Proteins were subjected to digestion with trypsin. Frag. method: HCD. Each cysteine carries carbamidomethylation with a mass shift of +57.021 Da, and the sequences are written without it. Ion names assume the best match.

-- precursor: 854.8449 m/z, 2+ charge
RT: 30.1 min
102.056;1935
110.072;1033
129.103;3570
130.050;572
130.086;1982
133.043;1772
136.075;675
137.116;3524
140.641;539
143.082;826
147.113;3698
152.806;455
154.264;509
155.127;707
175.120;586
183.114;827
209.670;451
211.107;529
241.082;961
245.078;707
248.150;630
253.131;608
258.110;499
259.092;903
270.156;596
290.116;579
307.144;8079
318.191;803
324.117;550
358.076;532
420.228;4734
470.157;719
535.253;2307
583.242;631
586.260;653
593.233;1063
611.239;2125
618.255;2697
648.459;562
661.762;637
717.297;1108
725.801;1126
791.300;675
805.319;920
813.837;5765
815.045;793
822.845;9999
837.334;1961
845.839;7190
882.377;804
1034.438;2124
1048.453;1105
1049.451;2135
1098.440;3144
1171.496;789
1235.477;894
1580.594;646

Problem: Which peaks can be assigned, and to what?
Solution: y1 +K (147.11); y2 +C (307.14); y3 +L (420.23); y4 +D (535.25); y7 +M(+15.99)AE (882.38); y9 +SE (1098.44); y10²⁺ +H (618.26); y12²⁺ +TN (725.80); b2 +EE (259.09); b5 +TNH (611.24); y1-H2O (129.10); y1-NH3 (130.09); y2-NH3 (290.12); y10-CH4SO²⁺ (586.26); b2-H2O (241.08); b5-H2O (593.23); a1 (102.06); parent-CH4SO²⁺ (822.85); parent-H2O²⁺ (845.84); internal-ED (245.08); immonium H (110.07); immonium C(cam) (133.04)

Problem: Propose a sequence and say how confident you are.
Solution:
1. EETNHSEM(+15.99)AEDLCK 99%